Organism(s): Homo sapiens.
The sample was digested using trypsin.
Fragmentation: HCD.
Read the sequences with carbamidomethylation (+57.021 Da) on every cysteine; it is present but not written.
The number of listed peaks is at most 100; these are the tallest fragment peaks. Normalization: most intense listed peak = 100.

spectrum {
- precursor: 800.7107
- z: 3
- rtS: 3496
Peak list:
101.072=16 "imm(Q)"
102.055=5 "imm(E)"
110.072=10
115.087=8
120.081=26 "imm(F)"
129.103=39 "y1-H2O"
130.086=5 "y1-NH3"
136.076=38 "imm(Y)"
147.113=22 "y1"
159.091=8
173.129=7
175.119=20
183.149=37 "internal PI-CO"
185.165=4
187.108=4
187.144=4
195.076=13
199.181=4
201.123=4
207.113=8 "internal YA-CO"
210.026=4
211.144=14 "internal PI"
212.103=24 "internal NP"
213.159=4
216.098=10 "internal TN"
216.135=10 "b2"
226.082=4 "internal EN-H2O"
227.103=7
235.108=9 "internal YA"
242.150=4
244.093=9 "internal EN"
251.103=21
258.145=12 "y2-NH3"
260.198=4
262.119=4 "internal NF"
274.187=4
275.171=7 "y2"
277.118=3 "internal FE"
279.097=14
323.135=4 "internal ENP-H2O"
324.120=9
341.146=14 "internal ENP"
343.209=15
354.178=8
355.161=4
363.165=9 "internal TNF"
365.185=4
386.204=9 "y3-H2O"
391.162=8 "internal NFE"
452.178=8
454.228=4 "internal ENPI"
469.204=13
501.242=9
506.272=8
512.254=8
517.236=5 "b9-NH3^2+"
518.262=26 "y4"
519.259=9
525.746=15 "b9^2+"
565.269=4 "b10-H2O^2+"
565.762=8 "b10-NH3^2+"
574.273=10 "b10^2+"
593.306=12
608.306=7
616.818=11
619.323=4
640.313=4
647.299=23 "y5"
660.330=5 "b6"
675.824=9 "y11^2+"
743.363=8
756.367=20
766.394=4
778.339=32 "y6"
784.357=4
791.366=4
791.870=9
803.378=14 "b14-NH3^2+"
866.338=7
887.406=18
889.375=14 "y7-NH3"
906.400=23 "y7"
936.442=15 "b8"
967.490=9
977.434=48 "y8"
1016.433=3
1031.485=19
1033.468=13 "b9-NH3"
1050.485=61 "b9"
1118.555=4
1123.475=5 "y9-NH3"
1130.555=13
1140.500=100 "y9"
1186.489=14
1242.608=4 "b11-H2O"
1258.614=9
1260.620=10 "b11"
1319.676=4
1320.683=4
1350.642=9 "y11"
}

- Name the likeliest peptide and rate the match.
  SKQTTNFENPIYAQMENEQK
How sure: 99%

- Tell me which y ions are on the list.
  y1, y2, y4, y5, y6, y7, y8, y9 and y11.